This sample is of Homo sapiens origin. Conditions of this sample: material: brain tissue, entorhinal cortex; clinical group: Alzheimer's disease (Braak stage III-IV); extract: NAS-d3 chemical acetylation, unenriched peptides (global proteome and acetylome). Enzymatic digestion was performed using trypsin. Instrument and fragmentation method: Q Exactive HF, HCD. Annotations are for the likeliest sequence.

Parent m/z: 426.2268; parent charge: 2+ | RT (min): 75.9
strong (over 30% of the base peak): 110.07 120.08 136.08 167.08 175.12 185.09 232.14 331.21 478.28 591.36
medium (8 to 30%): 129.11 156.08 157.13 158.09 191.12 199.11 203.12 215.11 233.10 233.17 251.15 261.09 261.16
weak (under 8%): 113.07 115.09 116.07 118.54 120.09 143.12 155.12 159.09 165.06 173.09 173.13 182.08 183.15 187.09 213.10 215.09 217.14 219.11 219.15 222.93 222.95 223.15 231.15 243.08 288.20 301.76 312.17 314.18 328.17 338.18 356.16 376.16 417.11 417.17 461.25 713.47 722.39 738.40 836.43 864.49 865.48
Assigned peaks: 175.12 (y1); 232.14 (y2); 331.21 (y3); 478.28 (y4); 591.36 (y5); 261.09 (b2); 158.09 (y1-17); 215.11 (y2-17); 314.18 (y3-17); 461.25 (y4-17); 243.08 (b2-18); 356.16 (b3-18); 233.10 (a2); 233.17 (internal-IF-28); 261.16 (internal-IF); 120.08 (imm(F))
Leading candidate: EMIFVGR
Certainty: near certain
Calculated mass: 850.4371 Da
Share of listed intensity explained: 54%
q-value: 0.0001
Protein's organism: Homo sapiens
Order not fixed by the main ion series: E1-M2